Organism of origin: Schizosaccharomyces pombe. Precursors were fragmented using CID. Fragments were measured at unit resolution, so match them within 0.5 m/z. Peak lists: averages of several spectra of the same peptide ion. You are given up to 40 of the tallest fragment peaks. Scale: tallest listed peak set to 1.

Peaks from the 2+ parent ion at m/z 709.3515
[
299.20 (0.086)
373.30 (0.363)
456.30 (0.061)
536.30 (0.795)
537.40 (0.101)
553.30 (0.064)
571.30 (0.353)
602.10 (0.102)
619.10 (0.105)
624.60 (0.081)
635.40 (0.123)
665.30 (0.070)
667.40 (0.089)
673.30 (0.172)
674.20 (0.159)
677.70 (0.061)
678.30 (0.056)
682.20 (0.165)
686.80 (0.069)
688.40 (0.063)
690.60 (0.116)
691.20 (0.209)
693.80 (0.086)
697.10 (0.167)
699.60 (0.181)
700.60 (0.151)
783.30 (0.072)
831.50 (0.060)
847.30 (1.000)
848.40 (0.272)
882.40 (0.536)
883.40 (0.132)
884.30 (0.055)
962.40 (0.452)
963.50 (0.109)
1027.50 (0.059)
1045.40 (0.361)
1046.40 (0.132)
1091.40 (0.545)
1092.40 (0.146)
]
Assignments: 299.20 = a4; 373.30 = y3; 456.30 = b5; 536.30 = y4; 537.40 = y4 isotope; 553.30 = b6-H2O; 571.30 = b6; 624.60 = y11 2+; 635.40 = y5; 783.30 = b8; 847.30 = y7; 848.40 = y7 isotope; 882.40 = b9; 883.40 = b9 isotope; 962.40 = y8; 963.50 = y8 isotope; 1027.50 = b10-H2O; 1045.40 = b10; 1046.40 = b10 isotope; 1091.40 = y9; 1092.40 = y9 isotope
Peptide call: LGGVEDPDVYPTR
Probability: 99%
Also possible: n/a
Mods: none
Monoisotopic mass: 1416.6885 Da
Matched intensity: 73%
Cleavages seen: 7 of 12
Source protein: D-amino-acid oxidase (dao1, Q9Y7N4)
Protein positions: 195-207
Protein's organism: Schizosaccharomyces pombe
Residues whose order the peaks leave open: L1-G2, G3-V4, P7-D8, P11-R13